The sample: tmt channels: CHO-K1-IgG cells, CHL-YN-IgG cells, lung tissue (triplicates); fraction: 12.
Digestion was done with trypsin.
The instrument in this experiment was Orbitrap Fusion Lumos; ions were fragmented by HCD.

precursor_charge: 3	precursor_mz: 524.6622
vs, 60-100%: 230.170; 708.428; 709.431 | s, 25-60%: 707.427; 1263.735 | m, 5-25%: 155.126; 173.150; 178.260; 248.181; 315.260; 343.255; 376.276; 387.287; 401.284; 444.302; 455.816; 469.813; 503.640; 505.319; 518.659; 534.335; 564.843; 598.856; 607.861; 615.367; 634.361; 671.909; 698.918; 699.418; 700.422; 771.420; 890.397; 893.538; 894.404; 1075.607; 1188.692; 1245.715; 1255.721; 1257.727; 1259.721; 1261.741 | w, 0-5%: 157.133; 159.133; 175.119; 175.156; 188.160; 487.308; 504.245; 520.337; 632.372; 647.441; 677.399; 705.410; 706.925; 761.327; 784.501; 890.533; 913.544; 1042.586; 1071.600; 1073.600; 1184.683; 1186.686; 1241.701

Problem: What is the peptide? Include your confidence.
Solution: {"[TMT6plex]-LTK[TMT6plex]HEEK[TMT6plex]": 0.99}

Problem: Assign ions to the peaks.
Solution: intact tag (230.170), a1 (315.260), b1 (343.255), y1 (376.276), b3^2 (401.284), b2 (444.302), b4^2 (469.813), y2-18 (487.308), y2 (505.319), prec-18^3 (518.659), b5^2 (534.335), y5^2 (564.843), b6^2 (598.856), y6^2 (615.367), y3 (634.361), y4 (771.420)

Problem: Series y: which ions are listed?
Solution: y1, y2, y3, y4, y5 and y6.

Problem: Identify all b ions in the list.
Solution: b1, b2, b3, b4, b5 and b6.

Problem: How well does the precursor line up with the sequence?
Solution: Against the calculated m/z of 524.6623, the error is -0.2 ppm.